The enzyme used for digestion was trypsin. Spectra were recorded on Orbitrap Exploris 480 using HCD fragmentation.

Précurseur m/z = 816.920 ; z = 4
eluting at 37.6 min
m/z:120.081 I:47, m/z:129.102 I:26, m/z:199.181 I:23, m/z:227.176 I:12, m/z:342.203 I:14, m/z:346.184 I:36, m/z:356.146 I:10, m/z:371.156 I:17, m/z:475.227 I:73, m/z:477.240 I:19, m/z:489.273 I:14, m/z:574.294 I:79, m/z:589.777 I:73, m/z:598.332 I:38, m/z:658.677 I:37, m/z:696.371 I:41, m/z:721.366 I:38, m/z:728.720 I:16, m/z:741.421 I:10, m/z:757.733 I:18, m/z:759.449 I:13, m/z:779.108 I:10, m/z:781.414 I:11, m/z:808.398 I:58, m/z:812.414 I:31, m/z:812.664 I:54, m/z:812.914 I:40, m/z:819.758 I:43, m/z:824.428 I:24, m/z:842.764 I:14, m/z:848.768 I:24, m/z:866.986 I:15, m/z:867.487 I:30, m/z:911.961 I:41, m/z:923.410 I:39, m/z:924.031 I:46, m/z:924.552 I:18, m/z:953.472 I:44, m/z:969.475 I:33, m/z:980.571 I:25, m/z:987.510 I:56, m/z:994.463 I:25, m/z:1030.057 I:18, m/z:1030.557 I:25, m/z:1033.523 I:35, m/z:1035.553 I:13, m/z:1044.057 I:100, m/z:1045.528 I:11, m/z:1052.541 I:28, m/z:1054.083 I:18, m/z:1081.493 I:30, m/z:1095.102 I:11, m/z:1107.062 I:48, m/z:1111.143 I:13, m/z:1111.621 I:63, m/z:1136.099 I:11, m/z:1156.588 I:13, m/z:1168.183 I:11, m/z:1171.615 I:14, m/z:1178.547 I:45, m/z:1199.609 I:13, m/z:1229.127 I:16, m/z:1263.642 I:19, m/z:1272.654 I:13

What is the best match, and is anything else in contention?
1. AREQLPEEVFKDVRFEIPSADSFVEGNR: 99%

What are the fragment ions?
y3 346.184, y4 475.227, y5 574.294, y6 721.366, y7 808.398, y9 994.463, y10 1081.493, y11 1178.547, y11++ 589.777, y16++ 911.961, y17++ 969.475, y18++ 1033.523, y19++ 1107.062, y20++ 1156.588, b5 598.332, b7 824.428, b8 953.472, b8++ 477.240, b9 1052.541, b10 1199.609, b16++ 987.510, b16+++ 658.677, b17++ 1044.057, b17+++ 696.371, b18+++ 728.720, b19++ 1136.099, b19+++ 757.733, b20++ 1171.615, b20+++ 781.414, b21++ 1229.127, b21+++ 819.758, b22++ 1272.654, b22+++ 848.768, b22-H2O++ 1263.642, parent-H2O++++ 812.414, parent-NH3++++ 812.664, int(PEE) 356.146, int(PSAD) 371.156, Imm-F 120.081, parent-NH3++++ isotope 812.914

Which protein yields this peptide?
Translation initiation factor 2 subunit beta (eif2b, Q6M0H3, Methanococcus maripaludis), residues 14 to 41.

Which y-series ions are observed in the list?
y3, y4, y5, y6, y7, y9, y10, y11, y16, y17, y18, y19 and y20.

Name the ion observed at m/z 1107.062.
The peak at m/z 1107.062 is assigned to y19++, which represents the last 19 residues (FKDVRFEIPSADSFVEGNR), charge 2+.